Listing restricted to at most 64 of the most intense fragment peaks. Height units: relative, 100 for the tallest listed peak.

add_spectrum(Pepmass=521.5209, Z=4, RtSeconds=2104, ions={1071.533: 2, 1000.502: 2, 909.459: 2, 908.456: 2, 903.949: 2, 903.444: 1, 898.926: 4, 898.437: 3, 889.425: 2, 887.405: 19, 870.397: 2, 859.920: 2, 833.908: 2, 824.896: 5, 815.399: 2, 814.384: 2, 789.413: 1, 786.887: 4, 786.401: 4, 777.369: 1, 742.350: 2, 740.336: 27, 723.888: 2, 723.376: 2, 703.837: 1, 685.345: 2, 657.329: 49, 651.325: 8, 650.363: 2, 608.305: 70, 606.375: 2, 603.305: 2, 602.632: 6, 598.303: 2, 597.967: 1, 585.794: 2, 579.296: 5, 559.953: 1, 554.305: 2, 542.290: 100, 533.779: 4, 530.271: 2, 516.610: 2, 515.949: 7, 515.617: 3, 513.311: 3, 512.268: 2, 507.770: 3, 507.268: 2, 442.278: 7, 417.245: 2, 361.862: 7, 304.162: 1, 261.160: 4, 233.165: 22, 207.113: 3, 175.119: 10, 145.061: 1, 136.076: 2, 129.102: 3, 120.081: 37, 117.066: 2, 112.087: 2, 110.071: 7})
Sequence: LFSFSRFDLREMHLER [0.99]
Theoretical neutral mass: 2082.0469 Da
Precursor error: +3.6 ppm
Bond coverage: 11 of 15
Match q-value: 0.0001
Order taken from the database: S5-D8, L9-R10
Ions assigned: 175.119 (y1) | 304.162 (y2) | 417.245 (y3) | 554.305 (y4) | 685.345 (y5) | 814.384 (y6) | 542.290 (y8^2) | 361.862 (y8^3) | 530.271 (y12^3) | 579.296 (y13^3) | 608.305 (y14^3) | 657.329 (y15^3) | 261.160 (b2) | 833.908 (b13^2) | 533.779 (y8-17^2) | 859.920 (y13-17^2) | 903.444 (y14-17^2) | 233.165 (a2) | 110.071 (immonium H) | 112.087 (immonium R-17) | 120.081 (immonium F) | 903.949 (y14-17^2 13C)

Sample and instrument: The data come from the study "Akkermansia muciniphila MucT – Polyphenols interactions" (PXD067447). Source species: Akkermansia muciniphila ATCC BAA-835. Sample details: strain: MucT (ATCC BAA-835); material: cells; medium: basal medium; treatment: vehicle control; time: 12 h. Proteins were proteolysed with trypsin. Data were collected with HCD fragmentation on Orbitrap Exploris 480.